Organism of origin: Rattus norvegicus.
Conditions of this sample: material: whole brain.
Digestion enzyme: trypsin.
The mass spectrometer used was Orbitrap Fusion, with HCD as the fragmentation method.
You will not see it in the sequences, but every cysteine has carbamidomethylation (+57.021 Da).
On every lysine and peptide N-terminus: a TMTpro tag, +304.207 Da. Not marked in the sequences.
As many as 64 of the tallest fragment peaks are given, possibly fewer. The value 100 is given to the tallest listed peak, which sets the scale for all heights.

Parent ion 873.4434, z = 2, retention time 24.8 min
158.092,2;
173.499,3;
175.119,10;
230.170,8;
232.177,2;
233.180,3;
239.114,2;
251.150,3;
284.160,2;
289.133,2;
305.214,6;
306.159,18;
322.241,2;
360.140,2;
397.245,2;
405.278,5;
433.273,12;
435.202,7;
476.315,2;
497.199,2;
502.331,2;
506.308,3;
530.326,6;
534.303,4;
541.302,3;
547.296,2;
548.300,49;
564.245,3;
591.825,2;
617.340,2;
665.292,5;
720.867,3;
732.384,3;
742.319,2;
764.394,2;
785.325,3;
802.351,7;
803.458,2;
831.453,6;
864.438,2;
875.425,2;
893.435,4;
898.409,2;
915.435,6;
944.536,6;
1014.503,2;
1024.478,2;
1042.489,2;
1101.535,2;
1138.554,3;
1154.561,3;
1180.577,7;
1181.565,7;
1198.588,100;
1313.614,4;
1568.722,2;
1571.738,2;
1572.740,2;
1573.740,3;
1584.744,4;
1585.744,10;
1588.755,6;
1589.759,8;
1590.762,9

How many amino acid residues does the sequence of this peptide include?
12 residues long.

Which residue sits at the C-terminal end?
That is arginine (R).

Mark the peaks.
1198.588 → y(10)
548.300 → b(2)
306.159 → y(2)
433.273 → b(1)
175.119 → y(1)
435.202 → y(3)
1181.565 → y(10)-NH3
802.351 → y(6)
1180.577 → y(10)-H2O
944.536 → b(6)
915.435 → y(7)
305.214 → whole tag
831.453 → b(5)
665.292 → y(5)
405.278 → a(1)
534.303 → PSVLH internal
1313.614 → y(11)
732.384 → b(4)
785.325 → y(6)-NH3
720.867 → b(10)(2+)
541.302 → b(7)(2+)
564.245 → y(4)
251.150 → LH internal
864.438 → parent-H2O(2+)
239.114 → HT internal
803.458 → a(5)
497.199 → HTEE internal
284.160 → PSV internal
1014.503 → y(8)
591.825 → b(8)(2+)
158.092 → y(1)-NH3
289.133 → y(2)-NH3
1101.535 → y(9)
360.140 → TEE internal
898.409 → y(7)-NH3
397.245 → PSVL internal

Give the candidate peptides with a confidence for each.
QDPSVLHTEEMR [very strong]

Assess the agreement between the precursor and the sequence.
The calculated m/z is 873.4442, so the error is -0.9 ppm.